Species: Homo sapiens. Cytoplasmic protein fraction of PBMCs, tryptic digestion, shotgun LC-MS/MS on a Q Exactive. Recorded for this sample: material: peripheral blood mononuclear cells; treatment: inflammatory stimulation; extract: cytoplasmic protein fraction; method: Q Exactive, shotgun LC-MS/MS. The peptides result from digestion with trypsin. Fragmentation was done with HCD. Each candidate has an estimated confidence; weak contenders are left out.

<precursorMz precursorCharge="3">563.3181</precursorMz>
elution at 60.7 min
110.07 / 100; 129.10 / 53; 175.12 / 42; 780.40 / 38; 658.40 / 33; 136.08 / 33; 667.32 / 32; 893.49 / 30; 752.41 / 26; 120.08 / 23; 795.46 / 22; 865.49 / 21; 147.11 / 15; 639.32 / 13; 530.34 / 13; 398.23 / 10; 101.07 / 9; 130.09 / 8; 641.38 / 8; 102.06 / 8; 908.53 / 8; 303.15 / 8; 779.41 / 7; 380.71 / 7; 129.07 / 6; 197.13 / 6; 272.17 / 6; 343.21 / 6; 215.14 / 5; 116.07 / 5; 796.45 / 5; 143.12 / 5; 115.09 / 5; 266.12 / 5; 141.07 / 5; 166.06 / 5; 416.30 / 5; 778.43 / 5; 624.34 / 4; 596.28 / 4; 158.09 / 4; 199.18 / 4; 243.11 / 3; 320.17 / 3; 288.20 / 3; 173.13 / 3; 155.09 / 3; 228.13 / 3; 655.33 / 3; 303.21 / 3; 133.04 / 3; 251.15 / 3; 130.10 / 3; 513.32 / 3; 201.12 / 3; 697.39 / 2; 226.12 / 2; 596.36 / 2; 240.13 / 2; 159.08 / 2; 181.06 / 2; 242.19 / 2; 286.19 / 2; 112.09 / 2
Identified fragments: 175.12: y1; 303.21: y2; 416.30: y3; 530.34: y4; 658.40: y5; 795.46: y6; 398.23: y6++; 908.53: y7; 320.17: b2; 596.28: b4; 667.32: b5; 780.40: b6; 893.49: b7; 158.09: y1-NH3; 286.19: y2-NH3; 513.32: y4-NH3; 641.38: y5-NH3; 778.43: y6-NH3; 303.15: b2-NH3; 639.32: a5; 752.41: a6; 865.49: a7; 228.13: internal NL; 242.19: internal LK; 243.11: internal QN; 251.15: internal LH; 266.12: internal HQ; 101.07: imm Q; 102.06: imm E; 110.07: imm H; 112.09: imm R-NH3; 120.08: imm F; 136.08: imm Y
Candidate sequences:
* YREFAILHQNLKR | 99%
Chemical formula: C77H122N24O19 | Protein's organism: Homo sapiens | Precursor neutral mass: 1686.932 Da